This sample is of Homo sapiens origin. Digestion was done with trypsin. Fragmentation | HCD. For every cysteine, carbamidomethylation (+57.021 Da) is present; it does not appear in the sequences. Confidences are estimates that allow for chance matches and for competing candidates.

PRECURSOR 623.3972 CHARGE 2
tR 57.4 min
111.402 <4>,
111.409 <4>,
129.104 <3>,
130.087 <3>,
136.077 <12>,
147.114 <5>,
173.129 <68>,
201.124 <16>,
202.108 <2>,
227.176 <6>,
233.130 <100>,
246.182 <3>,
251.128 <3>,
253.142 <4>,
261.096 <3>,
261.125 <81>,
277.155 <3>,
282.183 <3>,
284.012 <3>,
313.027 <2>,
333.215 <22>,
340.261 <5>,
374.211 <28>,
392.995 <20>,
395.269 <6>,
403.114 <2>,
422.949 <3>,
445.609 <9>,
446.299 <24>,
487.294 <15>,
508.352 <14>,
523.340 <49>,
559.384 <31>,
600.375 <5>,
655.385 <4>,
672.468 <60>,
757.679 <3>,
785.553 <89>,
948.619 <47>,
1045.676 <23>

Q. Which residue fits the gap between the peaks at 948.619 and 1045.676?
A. It works out to 97.057, which fits proline (P) (residue mass 97.053).

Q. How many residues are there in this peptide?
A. 11 residues long.

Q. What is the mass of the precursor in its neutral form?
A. 1244.780 Da, which is the difference m/z − 1.00728 multiplied by 2.

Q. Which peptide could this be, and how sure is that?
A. {"SLPYILILSVK": "confident, 99%"}

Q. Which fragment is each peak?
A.
  129.10 y1-H2O
  130.09 y1-NH3
  136.08 immonium Y
  147.11 y1
  173.13 a2
  201.12 b2
  227.18 int(IL)
  233.13 int(PY-CO)
  246.18 y2
  261.13 int(PY)
  277.16 int(YI)
  333.22 y3
  340.26 int(ILI)
  374.21 int(LPY)
  446.30 y4
  487.29 int(LPYI)
  523.34 y9++
  559.38 y5
  600.38 int(PYILI)
  672.47 y6
  785.55 y7
  948.62 y8
  1045.68 y9